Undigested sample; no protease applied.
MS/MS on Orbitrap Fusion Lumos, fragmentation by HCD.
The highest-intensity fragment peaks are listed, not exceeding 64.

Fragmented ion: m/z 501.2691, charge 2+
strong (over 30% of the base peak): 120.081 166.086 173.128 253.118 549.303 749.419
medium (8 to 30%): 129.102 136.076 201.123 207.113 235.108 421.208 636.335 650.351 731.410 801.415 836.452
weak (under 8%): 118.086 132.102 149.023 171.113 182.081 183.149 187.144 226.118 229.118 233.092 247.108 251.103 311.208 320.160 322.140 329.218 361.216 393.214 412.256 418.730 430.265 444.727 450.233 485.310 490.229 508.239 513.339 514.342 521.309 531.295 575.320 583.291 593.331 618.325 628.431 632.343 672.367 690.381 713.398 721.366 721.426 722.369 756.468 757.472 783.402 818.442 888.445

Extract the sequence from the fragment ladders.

The precursor at m/z 501.2691 with charge 2+ has a neutral mass of 1000.524 Da.

Reading the y ions from the C-terminus, with water plus a proton (19.018) as the start:
y1 166.086: +147.068 = F
y2 253.118: +87.032 = S
y(n) 801.415: +548.297 = an open gap
Last y ion to whole peptide (MH+): 200.12 = a gap consistent with L/I + S, or T + V

Start at 1.007 (a proton) and follow the b series from the N-terminus:
b2 201.123: +200.116 = a gap consistent with L/I + S, or T + V
b3 329.218: +128.095 = K
b4 430.265: +101.047 = T
b5 593.331: +163.066 = Y
b6 650.351: +57.020 = G
b7 749.419: +99.068 = V
b8 836.452: +87.033 = S
The last b ion falls 147.07 short of MH+ minus water, which corresponds to F

Combined: <gap 200.116>KTYGVSF. These steps give only the mass of each gap.

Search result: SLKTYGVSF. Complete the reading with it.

200.116: SL, 200.116 by calculation
Calculated mass 1000.523 Da; observed 1000.524 Da.

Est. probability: 0.99
Interpreted peaks: y1 at 166.086, y2 at 253.118, y7 at 801.415, b2 at 201.123, b3 at 329.218, b4 at 430.265, b5 at 593.331, b6 at 650.351, b7 at 749.419, b8 at 836.452, b8^2+ at 418.730, y2-18 at 235.108, y7-18 at 783.402, b3-18 at 311.208, b4-18 at 412.256, b5-18 at 575.320, b6-18 at 632.343, b7-18 at 731.410, b8-18 at 818.442, a2 at 173.128, a7 at 721.426, internal YGV at 320.160, internal TYG at 322.140, internal KTY at 393.214, internal TYGV at 421.208, internal KTYG at 450.233, immonium F at 120.081, immonium Y at 136.076